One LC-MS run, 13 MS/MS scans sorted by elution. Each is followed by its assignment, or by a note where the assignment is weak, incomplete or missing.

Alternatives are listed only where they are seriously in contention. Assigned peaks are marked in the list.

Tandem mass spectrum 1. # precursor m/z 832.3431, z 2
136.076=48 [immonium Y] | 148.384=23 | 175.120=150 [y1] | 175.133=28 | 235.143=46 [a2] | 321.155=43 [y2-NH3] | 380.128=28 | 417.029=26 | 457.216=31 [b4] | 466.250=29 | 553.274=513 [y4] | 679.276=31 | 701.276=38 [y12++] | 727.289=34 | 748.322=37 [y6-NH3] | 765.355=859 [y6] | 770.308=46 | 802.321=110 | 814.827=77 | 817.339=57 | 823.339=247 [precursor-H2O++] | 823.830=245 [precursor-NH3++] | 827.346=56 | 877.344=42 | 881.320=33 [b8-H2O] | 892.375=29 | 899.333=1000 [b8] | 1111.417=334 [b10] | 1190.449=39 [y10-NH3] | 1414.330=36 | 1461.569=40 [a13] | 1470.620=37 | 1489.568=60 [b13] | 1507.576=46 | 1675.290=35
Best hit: YVGHSMSDPDSQYR and a sodium ion in place of a proton (+21.982 Da), position not fixed by the fragments (prob. 0.40)

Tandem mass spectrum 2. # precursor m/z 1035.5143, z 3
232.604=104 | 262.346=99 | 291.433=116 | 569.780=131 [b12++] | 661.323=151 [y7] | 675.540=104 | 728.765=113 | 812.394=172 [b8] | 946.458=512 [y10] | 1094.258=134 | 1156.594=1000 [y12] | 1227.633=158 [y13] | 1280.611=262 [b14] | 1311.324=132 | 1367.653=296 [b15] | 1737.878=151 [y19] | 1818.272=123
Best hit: AAPSRAEEPSAAAASPSTGPAAPIPTSPSTSGGR (prob. 0.60)

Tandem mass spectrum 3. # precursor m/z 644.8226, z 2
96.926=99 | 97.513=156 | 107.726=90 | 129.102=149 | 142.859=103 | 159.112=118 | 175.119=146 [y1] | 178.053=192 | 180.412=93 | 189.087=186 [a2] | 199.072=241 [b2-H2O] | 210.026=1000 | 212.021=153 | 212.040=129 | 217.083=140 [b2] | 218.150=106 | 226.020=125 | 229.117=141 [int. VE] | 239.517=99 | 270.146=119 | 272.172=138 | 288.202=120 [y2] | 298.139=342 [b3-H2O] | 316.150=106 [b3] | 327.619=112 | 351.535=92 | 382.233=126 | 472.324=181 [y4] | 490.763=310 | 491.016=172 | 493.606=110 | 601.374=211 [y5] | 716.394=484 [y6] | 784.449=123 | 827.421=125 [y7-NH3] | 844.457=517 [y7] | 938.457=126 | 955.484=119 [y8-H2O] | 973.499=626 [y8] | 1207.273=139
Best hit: DTVEQN[Deamidated]EALLR (prob. 0.99)
Bond coverage: 8 of 10

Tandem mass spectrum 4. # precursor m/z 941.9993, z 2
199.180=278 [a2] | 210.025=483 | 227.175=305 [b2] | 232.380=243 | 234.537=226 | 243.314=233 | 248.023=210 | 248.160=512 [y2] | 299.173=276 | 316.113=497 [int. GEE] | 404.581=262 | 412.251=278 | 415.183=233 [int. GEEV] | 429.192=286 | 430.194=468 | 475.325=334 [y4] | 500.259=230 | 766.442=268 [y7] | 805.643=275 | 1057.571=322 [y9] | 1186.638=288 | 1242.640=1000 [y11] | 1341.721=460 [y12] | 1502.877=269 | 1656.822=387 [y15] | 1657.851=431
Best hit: ILGEEVGQYQGAYKVTK (prob. 0.90)
Bond coverage: 7 of 16

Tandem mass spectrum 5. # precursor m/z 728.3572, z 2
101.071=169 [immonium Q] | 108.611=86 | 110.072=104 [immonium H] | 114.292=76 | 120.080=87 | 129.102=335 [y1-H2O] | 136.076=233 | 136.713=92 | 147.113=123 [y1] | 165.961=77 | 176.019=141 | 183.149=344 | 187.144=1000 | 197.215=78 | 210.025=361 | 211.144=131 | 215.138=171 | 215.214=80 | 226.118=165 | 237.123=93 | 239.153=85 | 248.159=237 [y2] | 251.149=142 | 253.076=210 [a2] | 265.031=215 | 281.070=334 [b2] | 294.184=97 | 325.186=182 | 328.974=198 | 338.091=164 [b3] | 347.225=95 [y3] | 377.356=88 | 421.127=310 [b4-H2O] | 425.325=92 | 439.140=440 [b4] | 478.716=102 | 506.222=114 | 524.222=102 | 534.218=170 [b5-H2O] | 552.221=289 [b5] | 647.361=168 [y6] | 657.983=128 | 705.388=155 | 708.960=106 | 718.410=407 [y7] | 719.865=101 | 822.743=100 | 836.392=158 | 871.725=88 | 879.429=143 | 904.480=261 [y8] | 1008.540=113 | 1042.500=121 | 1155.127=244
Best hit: C[Pyro-carbamidomethyl]HGTLWAATQVTK (prob. 0.75)

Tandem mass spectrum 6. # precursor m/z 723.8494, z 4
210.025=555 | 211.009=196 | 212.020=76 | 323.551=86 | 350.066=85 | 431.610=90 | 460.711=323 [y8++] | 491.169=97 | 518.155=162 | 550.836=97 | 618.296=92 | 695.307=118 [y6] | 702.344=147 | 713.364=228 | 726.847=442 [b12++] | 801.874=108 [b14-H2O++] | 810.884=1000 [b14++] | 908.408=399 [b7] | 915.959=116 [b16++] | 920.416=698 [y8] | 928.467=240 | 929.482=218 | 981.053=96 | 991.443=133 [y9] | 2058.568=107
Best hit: YRMPTQMPKFDGPAPIAAPQN[Deamidated]MNSTK (prob. 0.45); YRMPTQMPKFDGPAPIAAPQNMN[Deamidated]STK (prob. 0.40)

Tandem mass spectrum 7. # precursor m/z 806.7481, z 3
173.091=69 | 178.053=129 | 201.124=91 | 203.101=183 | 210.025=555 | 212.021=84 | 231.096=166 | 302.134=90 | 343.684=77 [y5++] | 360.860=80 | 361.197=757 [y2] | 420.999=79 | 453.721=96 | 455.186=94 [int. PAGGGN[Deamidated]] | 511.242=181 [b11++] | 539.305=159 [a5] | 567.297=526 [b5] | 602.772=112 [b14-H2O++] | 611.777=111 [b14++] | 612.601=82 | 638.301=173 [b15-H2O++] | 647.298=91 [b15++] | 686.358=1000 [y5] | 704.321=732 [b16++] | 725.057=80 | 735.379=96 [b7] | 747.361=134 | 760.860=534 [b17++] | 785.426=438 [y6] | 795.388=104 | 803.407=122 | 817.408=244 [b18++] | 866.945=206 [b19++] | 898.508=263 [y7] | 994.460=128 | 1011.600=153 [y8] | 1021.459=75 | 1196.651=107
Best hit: RVSSHPAGGGN[Deamidated]GGSANLLVPLDWR (prob. 0.85)
Bond coverage: 10 of 23

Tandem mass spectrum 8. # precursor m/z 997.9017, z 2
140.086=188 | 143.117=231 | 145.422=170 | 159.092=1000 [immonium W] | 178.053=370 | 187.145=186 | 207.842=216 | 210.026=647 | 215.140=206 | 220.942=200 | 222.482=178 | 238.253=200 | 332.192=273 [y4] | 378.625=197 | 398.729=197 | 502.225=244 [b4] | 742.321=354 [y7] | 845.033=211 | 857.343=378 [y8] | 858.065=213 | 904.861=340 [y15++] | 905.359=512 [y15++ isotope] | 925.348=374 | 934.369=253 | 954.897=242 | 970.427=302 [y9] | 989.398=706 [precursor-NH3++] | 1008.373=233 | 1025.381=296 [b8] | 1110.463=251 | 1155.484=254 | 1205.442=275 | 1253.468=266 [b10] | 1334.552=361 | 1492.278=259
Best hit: SVWEC[Carbamidomethyl]PIDIDYSC[Carbamidomethyl]GGAK and a calcium ion in place of two protons (+37.947 Da), position not fixed by the fragments (prob. 0.40)

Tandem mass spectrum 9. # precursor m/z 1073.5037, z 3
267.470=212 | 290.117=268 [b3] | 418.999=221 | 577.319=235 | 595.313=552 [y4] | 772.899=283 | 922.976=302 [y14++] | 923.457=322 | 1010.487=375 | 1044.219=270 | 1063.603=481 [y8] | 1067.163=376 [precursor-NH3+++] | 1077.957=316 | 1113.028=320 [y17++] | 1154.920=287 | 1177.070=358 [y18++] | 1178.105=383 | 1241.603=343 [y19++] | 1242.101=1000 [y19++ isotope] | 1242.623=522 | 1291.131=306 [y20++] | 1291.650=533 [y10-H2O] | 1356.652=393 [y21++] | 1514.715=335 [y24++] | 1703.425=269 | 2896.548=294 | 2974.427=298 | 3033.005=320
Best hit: GMTSQMVEKNEHYRSEMDLLLEPHWR as its M+2 isotope (prob. 0.50); GMTSQ[Deamidated]MVEKNEHYRSEMDLLLEPHWR as its M+1 isotope (prob. 0.40)

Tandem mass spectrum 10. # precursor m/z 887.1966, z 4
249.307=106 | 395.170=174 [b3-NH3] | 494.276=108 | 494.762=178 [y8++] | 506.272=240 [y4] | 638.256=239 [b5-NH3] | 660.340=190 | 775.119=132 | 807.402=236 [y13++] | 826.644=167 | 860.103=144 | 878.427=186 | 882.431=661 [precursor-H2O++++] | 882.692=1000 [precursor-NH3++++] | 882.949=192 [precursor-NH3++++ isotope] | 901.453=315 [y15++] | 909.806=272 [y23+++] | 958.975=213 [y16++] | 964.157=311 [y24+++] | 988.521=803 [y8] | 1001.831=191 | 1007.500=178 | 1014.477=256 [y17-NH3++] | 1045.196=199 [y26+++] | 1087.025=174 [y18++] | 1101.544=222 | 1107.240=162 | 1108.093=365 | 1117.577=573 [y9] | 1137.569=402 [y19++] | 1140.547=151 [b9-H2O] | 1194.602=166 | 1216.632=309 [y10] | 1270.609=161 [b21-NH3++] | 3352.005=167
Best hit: QPWNEYINLLTKQDSTPYHVEPQEKPAYR as its M+1 isotope (prob. 0.90)
Bond coverage: 12 of 28

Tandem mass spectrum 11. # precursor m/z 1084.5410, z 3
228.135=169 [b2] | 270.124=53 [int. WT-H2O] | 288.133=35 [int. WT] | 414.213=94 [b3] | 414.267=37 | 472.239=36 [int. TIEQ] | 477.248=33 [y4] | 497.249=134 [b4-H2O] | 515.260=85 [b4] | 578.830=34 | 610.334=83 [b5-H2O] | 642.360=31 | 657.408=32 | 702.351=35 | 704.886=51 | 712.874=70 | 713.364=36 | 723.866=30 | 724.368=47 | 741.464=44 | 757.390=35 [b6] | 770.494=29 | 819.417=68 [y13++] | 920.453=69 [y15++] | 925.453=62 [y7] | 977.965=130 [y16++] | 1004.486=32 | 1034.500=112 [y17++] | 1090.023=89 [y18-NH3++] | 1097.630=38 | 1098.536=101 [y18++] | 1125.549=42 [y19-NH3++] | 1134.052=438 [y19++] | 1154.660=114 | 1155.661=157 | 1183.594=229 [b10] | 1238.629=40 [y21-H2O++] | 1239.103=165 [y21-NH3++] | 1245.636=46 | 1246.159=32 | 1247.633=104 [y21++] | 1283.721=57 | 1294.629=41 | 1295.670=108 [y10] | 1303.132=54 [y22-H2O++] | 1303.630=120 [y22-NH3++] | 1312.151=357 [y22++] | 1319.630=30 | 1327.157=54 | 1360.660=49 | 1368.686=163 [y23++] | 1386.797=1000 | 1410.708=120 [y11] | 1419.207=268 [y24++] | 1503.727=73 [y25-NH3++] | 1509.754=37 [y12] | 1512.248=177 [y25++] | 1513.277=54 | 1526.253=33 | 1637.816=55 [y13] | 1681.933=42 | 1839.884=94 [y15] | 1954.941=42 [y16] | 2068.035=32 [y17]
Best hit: NIWTIEQVAQLDSDQVDELKYREGC[Carbamidomethyl]LK as its M+1 isotope (prob. 0.99)
Bond coverage: 16 of 26

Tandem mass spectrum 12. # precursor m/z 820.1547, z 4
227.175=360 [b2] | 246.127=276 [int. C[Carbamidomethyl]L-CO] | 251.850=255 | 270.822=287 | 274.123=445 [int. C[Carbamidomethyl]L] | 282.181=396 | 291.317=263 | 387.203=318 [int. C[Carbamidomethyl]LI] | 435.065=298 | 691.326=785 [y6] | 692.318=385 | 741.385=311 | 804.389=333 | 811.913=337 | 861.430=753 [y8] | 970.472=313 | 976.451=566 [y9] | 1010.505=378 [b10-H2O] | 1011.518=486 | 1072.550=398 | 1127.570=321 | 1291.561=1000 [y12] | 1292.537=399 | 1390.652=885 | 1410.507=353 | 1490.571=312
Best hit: IIVQTGEEASVGDTVC[Carbamidomethyl]LIVDEADGINSDEVK as its M+2 isotope (prob. 0.30); ILVQTGEEASVGDTVC[Carbamidomethyl]LIVDEADGINSDEVK as its M+2 isotope (prob. 0.30)

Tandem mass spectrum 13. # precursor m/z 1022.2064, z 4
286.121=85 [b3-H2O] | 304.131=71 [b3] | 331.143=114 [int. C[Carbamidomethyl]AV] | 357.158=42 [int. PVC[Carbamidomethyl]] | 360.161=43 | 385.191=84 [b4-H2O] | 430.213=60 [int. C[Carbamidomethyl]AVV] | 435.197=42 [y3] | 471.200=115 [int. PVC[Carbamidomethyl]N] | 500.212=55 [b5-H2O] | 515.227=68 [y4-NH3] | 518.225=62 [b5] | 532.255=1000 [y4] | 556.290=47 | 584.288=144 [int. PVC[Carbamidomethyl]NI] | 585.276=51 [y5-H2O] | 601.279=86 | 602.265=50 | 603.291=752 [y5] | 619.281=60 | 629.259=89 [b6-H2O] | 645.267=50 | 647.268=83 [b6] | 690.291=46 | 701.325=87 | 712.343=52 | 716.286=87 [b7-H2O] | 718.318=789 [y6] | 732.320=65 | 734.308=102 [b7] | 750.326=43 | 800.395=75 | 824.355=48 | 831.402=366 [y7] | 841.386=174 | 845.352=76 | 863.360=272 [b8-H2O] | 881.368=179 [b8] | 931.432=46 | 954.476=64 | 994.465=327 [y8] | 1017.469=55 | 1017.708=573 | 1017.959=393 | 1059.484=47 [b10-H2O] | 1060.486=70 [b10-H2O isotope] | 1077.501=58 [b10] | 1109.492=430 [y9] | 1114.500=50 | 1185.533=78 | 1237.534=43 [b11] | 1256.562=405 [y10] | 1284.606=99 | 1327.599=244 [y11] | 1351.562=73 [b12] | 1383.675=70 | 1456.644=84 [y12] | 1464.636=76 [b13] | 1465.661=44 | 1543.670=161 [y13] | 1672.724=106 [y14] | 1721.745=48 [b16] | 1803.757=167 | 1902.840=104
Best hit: AMTVDESFPVC[Carbamidomethyl]NIGAEIC[Carbamidomethyl]AVVM[Oxidation]ESEAFDYLDAPMER as its M+3 isotope (prob. 0.99)
Bond coverage: 22 of 35

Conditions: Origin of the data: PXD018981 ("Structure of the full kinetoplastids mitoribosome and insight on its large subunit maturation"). The study's record names Leishmania tarentolae and Trypanosoma cruzi cruzi. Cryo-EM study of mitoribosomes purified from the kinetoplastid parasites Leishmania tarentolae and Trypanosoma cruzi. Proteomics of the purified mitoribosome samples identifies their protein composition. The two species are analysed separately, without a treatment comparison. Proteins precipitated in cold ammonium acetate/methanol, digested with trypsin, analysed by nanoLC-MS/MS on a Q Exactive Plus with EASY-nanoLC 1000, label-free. Proteins were proteolysed with trypsin.